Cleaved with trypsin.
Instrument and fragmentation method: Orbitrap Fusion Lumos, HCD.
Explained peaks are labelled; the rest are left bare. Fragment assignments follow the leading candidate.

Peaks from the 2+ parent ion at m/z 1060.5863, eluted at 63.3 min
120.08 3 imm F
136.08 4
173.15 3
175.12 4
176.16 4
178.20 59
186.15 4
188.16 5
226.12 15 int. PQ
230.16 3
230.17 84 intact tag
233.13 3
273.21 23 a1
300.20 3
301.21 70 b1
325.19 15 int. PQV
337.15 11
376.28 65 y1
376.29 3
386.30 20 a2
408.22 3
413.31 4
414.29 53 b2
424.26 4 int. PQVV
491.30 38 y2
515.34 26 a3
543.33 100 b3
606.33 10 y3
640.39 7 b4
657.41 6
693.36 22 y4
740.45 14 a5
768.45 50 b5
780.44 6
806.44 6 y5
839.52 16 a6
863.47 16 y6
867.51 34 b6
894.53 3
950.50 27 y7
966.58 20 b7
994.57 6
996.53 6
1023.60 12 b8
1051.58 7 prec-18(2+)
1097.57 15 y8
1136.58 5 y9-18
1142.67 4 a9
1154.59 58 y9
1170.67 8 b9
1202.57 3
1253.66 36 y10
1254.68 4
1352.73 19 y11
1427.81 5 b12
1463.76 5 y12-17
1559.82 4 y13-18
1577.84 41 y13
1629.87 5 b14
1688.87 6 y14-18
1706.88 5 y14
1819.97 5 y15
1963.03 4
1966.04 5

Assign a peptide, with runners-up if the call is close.
* [TMT6plex]-AIEPQVVGFSGLSDDK[TMT6plex] | 99%

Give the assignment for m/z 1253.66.
The signal at m/z 1253.66 is annotated y10: the last 10 residues (VGFSGLSDDK), charge 1+.

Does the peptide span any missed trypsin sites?
Count: 0.

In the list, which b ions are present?
b1, b2, b3, b4, b5, b6, b7, b8, b9, b12 and b14.